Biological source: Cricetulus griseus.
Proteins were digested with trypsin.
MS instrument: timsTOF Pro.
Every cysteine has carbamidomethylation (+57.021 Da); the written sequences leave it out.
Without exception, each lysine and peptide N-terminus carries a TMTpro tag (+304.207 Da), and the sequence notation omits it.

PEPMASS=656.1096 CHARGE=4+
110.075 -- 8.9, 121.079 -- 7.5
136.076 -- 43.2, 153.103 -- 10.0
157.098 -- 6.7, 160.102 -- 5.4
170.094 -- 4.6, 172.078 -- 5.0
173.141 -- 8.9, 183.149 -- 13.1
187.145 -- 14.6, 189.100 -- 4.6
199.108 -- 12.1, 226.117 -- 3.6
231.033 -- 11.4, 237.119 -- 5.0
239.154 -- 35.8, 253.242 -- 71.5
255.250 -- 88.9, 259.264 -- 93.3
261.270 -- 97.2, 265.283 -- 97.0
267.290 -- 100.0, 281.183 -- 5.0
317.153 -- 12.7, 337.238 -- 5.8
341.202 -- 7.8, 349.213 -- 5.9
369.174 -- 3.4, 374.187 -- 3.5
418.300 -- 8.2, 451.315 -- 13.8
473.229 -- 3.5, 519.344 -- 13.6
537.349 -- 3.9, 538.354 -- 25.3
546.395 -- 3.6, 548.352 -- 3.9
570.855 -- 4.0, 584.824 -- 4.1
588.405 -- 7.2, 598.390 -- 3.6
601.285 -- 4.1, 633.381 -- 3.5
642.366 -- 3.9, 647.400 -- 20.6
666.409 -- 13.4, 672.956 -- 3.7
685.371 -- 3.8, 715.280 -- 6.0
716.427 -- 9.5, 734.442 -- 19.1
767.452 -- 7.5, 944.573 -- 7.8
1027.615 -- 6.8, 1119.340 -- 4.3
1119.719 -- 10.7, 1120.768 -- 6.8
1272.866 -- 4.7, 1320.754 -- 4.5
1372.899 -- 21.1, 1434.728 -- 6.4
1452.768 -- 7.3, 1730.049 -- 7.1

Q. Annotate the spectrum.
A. y1 +K at 451.315, y2 +S at 538.354, y4 +GA at 666.409, y5 +T at 767.452, b1 +I at 418.300, b2 +T at 519.344, b3 +Q at 647.400, b4 +S at 734.442, b6 +PL at 944.573, b4-H2O at 716.427, b7-H2O at 1027.615, imm. Y at 136.076

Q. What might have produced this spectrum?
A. ITQSPLTICFPEYTGASK
Confidence: 0.99